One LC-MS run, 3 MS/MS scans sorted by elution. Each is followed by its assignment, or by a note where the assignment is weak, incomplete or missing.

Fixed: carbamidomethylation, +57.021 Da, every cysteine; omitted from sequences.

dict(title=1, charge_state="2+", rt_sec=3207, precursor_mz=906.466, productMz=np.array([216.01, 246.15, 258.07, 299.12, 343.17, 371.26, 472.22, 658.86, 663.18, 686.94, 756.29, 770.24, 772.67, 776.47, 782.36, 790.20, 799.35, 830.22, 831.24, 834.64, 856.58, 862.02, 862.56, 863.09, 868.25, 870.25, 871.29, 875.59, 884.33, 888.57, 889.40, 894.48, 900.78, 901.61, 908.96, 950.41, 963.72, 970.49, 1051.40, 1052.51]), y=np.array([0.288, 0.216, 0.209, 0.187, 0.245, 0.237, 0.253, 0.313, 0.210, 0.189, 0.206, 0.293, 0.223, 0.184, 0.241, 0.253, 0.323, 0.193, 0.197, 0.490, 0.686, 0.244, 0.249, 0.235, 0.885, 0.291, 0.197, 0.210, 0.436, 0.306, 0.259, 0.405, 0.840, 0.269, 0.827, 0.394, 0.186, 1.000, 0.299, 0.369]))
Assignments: y(2) (246.15), y(7) (799.35), y(8) (856.58), y(9) (970.49), b(3) (343.17), b(4) (472.22), y(7)-NH3 (782.36)
Top hit: TLQEQLENGPNTQLAR, 85%
Intensity explained: 22% | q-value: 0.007 | Order not shown by the fragments: T1-Q3, Q5-E7, P10-L14, A15-R16

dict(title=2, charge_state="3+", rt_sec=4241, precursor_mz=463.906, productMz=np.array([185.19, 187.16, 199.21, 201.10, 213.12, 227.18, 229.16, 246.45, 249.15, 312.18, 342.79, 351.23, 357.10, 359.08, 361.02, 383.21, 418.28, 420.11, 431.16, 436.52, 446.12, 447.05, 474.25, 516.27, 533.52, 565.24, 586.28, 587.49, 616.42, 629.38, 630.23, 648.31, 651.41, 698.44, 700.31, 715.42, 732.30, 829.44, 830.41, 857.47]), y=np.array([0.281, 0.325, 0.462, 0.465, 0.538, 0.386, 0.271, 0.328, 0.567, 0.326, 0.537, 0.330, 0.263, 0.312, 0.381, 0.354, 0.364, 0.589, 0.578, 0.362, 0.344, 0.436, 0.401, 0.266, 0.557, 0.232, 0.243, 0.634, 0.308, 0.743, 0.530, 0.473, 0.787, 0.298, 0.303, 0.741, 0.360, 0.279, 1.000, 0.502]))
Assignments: no ion series assigned
Top hit: not identified

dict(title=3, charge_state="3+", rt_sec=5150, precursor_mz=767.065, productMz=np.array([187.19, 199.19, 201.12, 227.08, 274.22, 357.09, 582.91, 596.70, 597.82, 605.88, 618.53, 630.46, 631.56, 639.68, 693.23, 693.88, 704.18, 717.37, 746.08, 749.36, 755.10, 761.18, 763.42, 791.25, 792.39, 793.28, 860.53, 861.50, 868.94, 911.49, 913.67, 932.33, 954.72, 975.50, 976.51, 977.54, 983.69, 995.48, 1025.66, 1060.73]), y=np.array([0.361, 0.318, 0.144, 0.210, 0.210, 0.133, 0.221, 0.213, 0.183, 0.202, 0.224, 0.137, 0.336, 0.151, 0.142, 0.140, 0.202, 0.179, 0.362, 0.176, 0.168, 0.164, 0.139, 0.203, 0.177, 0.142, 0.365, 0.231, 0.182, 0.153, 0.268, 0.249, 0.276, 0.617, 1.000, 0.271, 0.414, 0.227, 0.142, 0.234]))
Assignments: b(2) (227.08), b(9) (975.50), a(2) (199.19), prec-H2O(3+) (761.18)
Top hit: LLFEVTSANVVKDPPSNSTPSP, 60%

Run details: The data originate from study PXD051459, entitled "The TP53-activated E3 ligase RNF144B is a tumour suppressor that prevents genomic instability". Species: Mus musculus. Sample conditions: material: oncogene-expressing (E1A, HRas G12V) mouse embryonic fibroblasts; genotype: Rnf144b knockdown (shRNA); medium: DMEM with 10% FBS. Peptides were produced with trypsin as the protease. Spectra were acquired by HCD fragmentation; the instrument was Orbitrap Eclipse. MS2 resolution: low (0.5 m/z tolerance).